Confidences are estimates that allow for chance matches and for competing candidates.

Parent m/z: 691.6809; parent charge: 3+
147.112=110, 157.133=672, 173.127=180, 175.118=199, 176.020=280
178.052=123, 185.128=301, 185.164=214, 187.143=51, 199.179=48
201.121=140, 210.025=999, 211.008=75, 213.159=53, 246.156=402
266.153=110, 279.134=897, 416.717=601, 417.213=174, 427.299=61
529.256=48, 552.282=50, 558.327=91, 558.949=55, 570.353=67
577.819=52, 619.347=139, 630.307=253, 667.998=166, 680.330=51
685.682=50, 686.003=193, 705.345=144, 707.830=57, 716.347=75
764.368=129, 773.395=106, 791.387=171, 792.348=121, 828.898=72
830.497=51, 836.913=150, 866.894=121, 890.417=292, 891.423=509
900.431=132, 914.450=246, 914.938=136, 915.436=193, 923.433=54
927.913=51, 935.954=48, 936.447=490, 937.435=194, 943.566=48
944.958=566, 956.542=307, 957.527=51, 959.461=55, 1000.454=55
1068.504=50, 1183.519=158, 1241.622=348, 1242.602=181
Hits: {"AISEQIAQERDTAEREAR": "confident"}
Precursor error: -1.8 ppm | Cleavages seen: 10 of 17 | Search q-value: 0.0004 | Protein: Myosin heavy chain, non-muscle (zip, Q99323) | Observed mass: 2072.021 Da | Residues the ladder does not order: S3-E4, A7-E9, R10-D11, T12-E14, R15-E16
Ions assigned: 157.133 a2 | 416.717 y7++ | 944.958 y16++ | 936.447 y16-NH3++ | 246.156 y2 | 1241.622 b11 | 185.128 b2 | 630.307 y16+++ | 914.450 b16++ | 175.118 y1 | 686.003 prec-NH3+++ | 667.998 y17+++ | 836.913 y14++ | 764.368 y13-NH3++ | 266.153 y4++ | 716.347 y12++ | 707.830 y12-NH3++ | 552.282 y9++ | 685.682 prec-H2O+++ | 935.954 y16-H2O++ | 529.256 b5

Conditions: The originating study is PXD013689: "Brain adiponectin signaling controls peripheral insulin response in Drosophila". Taxon: Drosophila melanogaster. Sample conditions: material: whole larvae lysate; extract: anti-Myc immunoprecipitation. Digestion: trypsin. The mass spectrometer was Q Exactive.